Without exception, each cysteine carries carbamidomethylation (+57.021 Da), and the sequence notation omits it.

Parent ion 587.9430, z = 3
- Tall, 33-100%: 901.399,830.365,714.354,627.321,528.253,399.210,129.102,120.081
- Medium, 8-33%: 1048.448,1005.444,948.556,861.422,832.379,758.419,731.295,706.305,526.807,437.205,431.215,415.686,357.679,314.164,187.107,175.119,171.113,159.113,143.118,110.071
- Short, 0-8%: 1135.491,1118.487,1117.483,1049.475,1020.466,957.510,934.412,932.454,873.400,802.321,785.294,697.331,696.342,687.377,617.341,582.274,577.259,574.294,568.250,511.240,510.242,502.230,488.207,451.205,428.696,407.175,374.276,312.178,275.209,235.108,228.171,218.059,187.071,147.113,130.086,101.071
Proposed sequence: VSREDQDAFSVESHR
Probability: 0.99
Other possibilities: none
PTMs: none | Error: -0.4 ppm | Cleavages seen: 9 of 14 | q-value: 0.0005 | Protein's organism: Burkholderia thailandensis | Neutral mass: 1760.807 Da | Order not fixed by the main ion series: V1-S2, R3-D7
Peak identities:
imm(Q): 101.071
imm(H): 110.071
imm(F): 120.081
a2: 159.113
y1: 175.119
int(DA): 187.071
b2: 187.107
int(FS): 235.108
y2: 312.178
y5(2+): 314.164
y6(2+): 357.679
y3: 399.210
b7-NH3(2+): 407.175
b7(2+): 415.686
y7(2+): 431.215
b8(2+): 451.205
int(SRED): 488.207
y4-H2O: 510.242
y4: 528.253
b10(2+): 568.250
precursor-NH3(3+): 582.274
y5: 627.321
y6-H2O: 696.342
b6-H2O: 697.331
y6: 714.354
b7: 830.365
y7: 861.422
b8: 901.399
y8: 932.454
b10-H2O: 1117.483
b10-H2O iso1: 1118.487

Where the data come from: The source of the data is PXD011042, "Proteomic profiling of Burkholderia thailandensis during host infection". The study covers Homo sapiens and Burkholderia thailandensis. Sample details: extract: total lysate (input); fraction: gel band 9. The protease used was trypsin. Acquisition instrument: Q Exactive.